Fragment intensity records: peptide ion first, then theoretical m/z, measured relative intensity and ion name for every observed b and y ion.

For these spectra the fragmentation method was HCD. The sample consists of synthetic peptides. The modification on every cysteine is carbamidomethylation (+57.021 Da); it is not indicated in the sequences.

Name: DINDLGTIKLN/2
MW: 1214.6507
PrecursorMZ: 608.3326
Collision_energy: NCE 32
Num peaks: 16
133.06 26 y1
229.12 87 b2
246.14 11 y2
343.16 47 b3
374.24 75 y3
458.19 91 b4
487.32 25 y4
571.27 9 b5
588.37 10 y5
645.39 100 y6
729.34 10 b7
758.48 39 y7
873.50 18 y8
970.52 36 b9
987.55 50 y9
1083.60 15 b10

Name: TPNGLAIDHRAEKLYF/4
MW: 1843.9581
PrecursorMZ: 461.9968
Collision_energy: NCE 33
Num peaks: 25
166.09 100 y1
199.11 12 b2
329.15 44 y2
355.19 7 y8³⁺
370.17 37 b4
393.54 2 y9³⁺
431.23 8 y10³⁺
454.91 5 y11³⁺
463.76 5 y7²⁺
483.26 20 b5
532.29 78 y8²⁺
538.29 6 b10²⁺
549.63 2 y14³⁺
554.29 17 b6
570.33 11 y4
581.98 5 y15³⁺
589.80 52 y9²⁺
646.34 29 y10²⁺
681.86 38 y11²⁺
738.40 8 y12²⁺
766.91 11 y13²⁺
823.94 9 y14²⁺
926.51 4 y7
1063.57 4 y8
1178.60 3 y9

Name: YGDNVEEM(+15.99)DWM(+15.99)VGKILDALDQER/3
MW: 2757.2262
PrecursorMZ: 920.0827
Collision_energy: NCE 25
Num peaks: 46
175.12 4 y1
221.09 5 b2
304.16 2 y2
336.12 12 b3
432.22 13 y3
450.16 13 b4
536.79 1 y9²⁺
547.25 8 y4
549.23 36 b5
600.83 4 y10²⁺
629.34 23 y11²⁺
660.33 7 y5
678.27 10 b6
678.88 9 y12²⁺
731.37 21 y6
752.40 11 y13²⁺
807.32 6 b7
843.84 2 b14²⁺
845.44 21 y14²⁺
846.40 31 y7
900.38 16 b15²⁺
902.95 12 y15²⁺
954.35 2 b8
956.93 7 b16²⁺
959.48 29 y8
976.47 21 y16²⁺
1014.44 7 b17²⁺
1040.99 36 y17²⁺
1049.96 2 b18²⁺
1069.38 5 b9
1072.56 13 y9
1105.51 100 y18²⁺
1106.50 59 b19²⁺
1155.04 18 y19²⁺
1164.01 3 b20²⁺
1200.66 1 y10
1212.06 6 y20²⁺
1255.46 2 b10
1257.68 4 y11
1269.58 5 y21²⁺
1292.56 1 b22²⁺
1298.09 5 y22²⁺
1356.75 1 y12
1402.49 3 b11
1501.56 5 b12
1558.58 2 b13

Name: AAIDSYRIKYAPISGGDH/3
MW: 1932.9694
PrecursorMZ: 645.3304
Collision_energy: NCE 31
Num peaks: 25
143.08 11 b2
156.08 100 y1
256.17 4 b3
271.10 4 y2
328.13 4 y3
341.66 24 y7²⁺
371.19 3 b4
377.18 2 y8²⁺
385.15 8 y4
472.18 29 y5
585.26 10 y6
591.32 8 b10²⁺
626.84 7 b11²⁺
675.36 3 b12²⁺
682.32 36 y7
738.88 8 y13²⁺
753.35 11 y8
782.40 14 y14²⁺
839.91 28 y15²⁺
889.96 5 b17²⁺
890.47 9 b8
896.45 18 y16²⁺
916.42 9 y9
1018.57 5 b9
1252.67 6 b11

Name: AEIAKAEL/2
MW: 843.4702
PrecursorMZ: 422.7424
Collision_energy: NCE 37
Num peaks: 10
132.10 28 y1
201.09 100 b2
261.14 2 y2
314.17 12 b3
332.18 5 y3
385.21 4 b4
460.28 37 y4
513.30 20 b5
531.31 44 y5
644.40 7 y6

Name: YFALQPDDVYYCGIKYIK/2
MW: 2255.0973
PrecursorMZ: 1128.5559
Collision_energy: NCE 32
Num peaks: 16
147.11 2 y1
311.14 52 b2
382.18 100 b3
423.26 5 y3
495.26 17 b4
551.36 7 y4
623.32 15 b5
721.46 9 y6
817.40 18 y13²⁺
881.49 9 y7
973.49 2 y16²⁺
1044.55 12 y8
1207.62 14 y9
1306.69 6 y10
1421.71 3 y11
1633.79 35 y13

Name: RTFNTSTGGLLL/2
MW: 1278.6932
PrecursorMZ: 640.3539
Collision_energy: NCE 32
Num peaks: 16
132.10 7 y1
245.19 31 y2
258.16 1 b2
354.18 1 b6²⁺
405.22 1 b3
433.21 2 b8²⁺
461.72 7 b9²⁺
518.26 1 b10²⁺
519.27 3 b4
620.32 4 b5
707.35 6 b6
808.39 4 b7
865.42 4 b8
922.44 75 b9
1035.52 100 b10
1148.61 10 b11